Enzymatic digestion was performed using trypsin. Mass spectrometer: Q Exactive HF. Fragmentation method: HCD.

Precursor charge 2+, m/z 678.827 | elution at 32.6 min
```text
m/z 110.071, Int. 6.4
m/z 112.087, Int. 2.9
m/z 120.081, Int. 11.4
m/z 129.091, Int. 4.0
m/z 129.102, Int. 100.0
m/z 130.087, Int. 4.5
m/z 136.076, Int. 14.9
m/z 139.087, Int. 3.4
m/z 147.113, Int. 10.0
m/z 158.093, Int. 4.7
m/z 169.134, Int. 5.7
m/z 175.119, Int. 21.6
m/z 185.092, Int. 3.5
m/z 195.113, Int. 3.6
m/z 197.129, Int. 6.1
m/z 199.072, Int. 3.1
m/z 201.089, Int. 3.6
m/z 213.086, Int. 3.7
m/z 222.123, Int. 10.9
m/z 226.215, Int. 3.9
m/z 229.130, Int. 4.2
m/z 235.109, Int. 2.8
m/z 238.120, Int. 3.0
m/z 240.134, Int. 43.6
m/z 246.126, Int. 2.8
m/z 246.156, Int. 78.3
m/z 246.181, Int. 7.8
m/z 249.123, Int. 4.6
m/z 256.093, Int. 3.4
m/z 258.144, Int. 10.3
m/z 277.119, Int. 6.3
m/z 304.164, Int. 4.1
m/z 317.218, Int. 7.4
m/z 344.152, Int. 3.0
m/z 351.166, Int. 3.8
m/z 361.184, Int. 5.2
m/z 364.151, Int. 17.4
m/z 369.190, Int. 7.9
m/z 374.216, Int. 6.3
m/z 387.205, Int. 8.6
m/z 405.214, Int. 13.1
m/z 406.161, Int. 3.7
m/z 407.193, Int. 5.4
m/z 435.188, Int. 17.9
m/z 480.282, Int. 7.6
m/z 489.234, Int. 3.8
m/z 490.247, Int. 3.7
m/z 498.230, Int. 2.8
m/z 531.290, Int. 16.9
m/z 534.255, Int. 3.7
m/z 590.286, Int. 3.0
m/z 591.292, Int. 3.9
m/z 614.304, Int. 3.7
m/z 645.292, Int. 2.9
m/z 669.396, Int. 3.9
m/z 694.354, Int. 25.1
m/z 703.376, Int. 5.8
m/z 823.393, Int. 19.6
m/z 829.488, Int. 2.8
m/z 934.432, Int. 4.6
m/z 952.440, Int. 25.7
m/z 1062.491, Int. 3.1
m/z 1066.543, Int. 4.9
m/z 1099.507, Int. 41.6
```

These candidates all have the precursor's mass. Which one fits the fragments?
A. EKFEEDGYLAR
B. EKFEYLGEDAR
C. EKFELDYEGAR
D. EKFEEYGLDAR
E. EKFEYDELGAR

Answer: D
In terms of matched b and y ions, the counts are 10 for A, 10 for B, 9 for C, 12 for D and 9 for E.

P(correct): 0.99
Fragment assignments: {"112.09": "immonium R-NH3", "120.08": "immonium F", "136.08": "immonium Y", "158.09": "y1-NH3", "175.12": "y1", "229.13": "y2-NH3", "240.13": "b2-H2O", "246.16": "y2", "249.12": "int. FE-CO", "258.14": "b2", "277.12": "int. FE", "344.15": "y3-NH3", "361.18": "y3", "387.21": "b3-H2O", "405.21": "b3", "406.16": "int. FEE", "531.29": "y5", "534.26": "b4", "614.30": "y10 2+", "645.29": "b5-H2O", "694.35": "y6", "823.39": "y7", "934.43": "y8-H2O", "952.44": "y8", "1099.51": "y9"}